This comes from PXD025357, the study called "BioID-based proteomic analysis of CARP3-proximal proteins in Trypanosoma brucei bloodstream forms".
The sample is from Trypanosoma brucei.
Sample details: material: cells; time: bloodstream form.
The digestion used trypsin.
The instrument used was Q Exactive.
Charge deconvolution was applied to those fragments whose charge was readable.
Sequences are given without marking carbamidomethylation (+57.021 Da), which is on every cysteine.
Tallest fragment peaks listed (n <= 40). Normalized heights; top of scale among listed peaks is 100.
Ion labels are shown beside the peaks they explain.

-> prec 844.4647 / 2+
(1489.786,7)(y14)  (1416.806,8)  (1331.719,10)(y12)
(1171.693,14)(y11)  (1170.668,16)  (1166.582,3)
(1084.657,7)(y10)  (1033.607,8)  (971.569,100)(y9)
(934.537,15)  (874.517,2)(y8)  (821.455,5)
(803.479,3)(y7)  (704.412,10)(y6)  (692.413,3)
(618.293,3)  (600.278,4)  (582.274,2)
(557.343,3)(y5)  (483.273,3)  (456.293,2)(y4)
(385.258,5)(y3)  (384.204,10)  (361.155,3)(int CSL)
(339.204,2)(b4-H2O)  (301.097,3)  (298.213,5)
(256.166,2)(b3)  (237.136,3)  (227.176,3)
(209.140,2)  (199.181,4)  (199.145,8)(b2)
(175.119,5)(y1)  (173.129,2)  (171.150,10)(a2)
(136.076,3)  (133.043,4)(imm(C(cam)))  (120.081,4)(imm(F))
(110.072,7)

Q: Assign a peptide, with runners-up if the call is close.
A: VVGTCSLPAVFTAPIR, 0.99

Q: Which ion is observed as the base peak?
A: m/z 971.569 is assigned as y9, that is, the last 9 residues (PAVFTAPIR), charge 1+.

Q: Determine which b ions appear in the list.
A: b2 and b3.

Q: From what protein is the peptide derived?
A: Large ribosomal subunit protein uL4 (RPL4, P49669), residues 17 to 32.